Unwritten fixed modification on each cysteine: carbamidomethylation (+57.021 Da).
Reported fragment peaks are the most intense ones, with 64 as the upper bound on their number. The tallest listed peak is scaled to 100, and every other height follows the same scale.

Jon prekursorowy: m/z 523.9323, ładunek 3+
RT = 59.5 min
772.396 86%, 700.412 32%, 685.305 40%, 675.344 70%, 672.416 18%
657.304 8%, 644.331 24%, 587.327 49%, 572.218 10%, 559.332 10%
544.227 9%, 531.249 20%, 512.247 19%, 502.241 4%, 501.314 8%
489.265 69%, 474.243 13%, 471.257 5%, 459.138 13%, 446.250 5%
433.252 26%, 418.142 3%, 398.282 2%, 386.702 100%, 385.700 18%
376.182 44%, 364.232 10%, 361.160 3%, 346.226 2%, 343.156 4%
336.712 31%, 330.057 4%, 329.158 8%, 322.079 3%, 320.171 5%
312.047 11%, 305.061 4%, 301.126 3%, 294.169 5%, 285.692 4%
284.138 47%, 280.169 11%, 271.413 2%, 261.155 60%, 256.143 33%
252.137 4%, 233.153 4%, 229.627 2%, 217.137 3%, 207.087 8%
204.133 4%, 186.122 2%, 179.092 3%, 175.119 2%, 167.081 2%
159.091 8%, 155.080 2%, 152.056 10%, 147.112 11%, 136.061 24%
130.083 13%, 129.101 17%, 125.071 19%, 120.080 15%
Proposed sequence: LLHS[Phospho]PGLPWLDGGK, probability 0.99
Modifications: phosphorylation on S4
Elemental formula: C70H109N18O21P
Calculated monoisotopic mass: 1568.7752 Da
Precursor error: -0.1 ppm
Share of listed intensity explained: 69%
From protein: Endothelial transcription factor GATA-2 (GATA2, P23769)
Protein positions: 89-102
Precursor neutral mass: 1568.775 Da
Explained peaks: y_1-H2O at 129.101, y_1 at 147.112, int. PG at 155.080, Imm-W at 159.091, y_2-H2O at 186.122, y_2 at 204.133, int. PW-CO at 256.143, y_3 at 261.155, int. PW at 284.138, b_6-H3PO4++ at 294.169, int. HS[Phospho] at 305.061, int. S[Phospho]PG at 322.079, b_6++ at 343.156, b_3-H2O at 346.226, b_3 at 364.232, y_4 at 376.182, y_7++ at 386.702, b_4-H3PO4 at 433.252, int. HS[Phospho]PG at 459.138, y_5-H2O at 471.257, y_5 at 489.265, int. PWLD at 512.247, b_6-H3PO4 at 587.327, y_6 at 675.344, b_6 at 685.305, b_7-H3PO4 at 700.412, y_7 at 772.396

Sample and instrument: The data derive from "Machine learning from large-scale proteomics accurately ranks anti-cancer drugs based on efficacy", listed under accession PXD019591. Sample organism: Homo sapiens. Sample conditions: material: cancer cell line. The protease used was trypsin. The instrument in this experiment was Q Exactive Plus.